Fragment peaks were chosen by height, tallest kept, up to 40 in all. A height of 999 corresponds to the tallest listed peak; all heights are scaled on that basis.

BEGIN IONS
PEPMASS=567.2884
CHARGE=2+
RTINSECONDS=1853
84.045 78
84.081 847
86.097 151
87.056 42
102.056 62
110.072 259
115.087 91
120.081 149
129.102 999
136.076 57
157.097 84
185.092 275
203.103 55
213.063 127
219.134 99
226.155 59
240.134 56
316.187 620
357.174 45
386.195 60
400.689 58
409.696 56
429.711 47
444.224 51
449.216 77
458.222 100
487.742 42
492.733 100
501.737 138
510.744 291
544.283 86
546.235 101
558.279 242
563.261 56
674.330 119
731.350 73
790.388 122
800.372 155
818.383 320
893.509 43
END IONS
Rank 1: REMEKGSPSL
Confidence in the match: 99%
Molecular formula: C46H80N14O17S; Calculated monoisotopic mass: 1132.5547 Da; Matched intensity: 55%; Backbone bonds with an ion: 6 of 9; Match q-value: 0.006; Protein: TBC1 domain family member 14 (TBC1D14, Q9P2M4); Position in protein: 682-691; Protein's organism: Homo sapiens
Peak assignments: 84.081 = Imm-K-17; 316.187 = y3; 818.383 = b7; 558.279 = precursor-18^2+; 800.372 = b7-18; 86.097 = Imm-L/I; 501.737 = b9^2+; 790.388 = a7; 674.330 = b5; 546.235 = b4; 458.222 = b8^2+; 492.733 = b9-18^2+; 219.134 = y2; 84.045 = Imm-E-18; 449.216 = b8-18^2+; 731.350 = b6; 102.056 = Imm-E; 400.689 = b7-18^2+; 409.696 = b7^2+; 357.174 = b6-18^2+

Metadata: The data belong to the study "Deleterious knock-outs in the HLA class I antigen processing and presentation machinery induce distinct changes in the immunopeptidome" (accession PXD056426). The biological source of the sample is Homo sapiens. Sample conditions: strain: HAP1; material: cultured cells; extract: HLA class I immunopeptides (W6/32 immunoprecipitation). There was no protease digestion in this experiment. Note that the data were acquired on Q Exactive HF with HCD fragmentation.